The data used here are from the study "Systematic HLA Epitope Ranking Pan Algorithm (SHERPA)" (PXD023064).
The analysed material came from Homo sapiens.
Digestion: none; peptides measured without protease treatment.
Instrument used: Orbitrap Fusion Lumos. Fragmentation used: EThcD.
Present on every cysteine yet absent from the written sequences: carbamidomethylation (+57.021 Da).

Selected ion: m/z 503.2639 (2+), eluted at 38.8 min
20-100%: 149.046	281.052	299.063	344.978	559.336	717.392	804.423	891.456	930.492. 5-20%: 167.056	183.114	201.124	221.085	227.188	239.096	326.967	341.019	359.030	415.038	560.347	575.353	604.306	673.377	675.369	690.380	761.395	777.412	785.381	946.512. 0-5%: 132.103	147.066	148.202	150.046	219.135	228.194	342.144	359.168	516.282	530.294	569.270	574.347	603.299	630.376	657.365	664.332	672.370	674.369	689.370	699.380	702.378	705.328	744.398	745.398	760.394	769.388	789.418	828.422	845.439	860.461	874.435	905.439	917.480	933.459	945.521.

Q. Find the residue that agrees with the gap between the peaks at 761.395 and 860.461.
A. Here the gap is 99.066, a match for valine (V) with its residue mass of 99.068.

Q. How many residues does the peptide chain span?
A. Residues: 9.

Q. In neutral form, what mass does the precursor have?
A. 1004.513 Da; that is (m/z − 1.00728) times 2.

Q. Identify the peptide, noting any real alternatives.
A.
#1 EVSDRISSL: almost certain

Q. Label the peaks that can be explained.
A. [(132.10, "y1"), (201.12, "a2"), (219.14, "y2"), (359.17, "SDR internal"), (559.34, "z5"), (560.35, "z5+H"), (569.27, "b5-H2O"), (575.35, "y5"), (603.30, "c5-H"), (604.31, "c5"), (672.37, "y6-H2O"), (674.37, "z6"), (675.37, "z6+H"), (690.38, "y6"), (717.39, "c6"), (760.39, "y7-NH3"), (761.40, "z7"), (769.39, "b7-H2O"), (777.41, "y7"), (804.42, "c7"), (860.46, "z8"), (874.44, "b8"), (891.46, "c8")]

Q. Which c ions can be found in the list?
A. c5, c6, c7 and c8.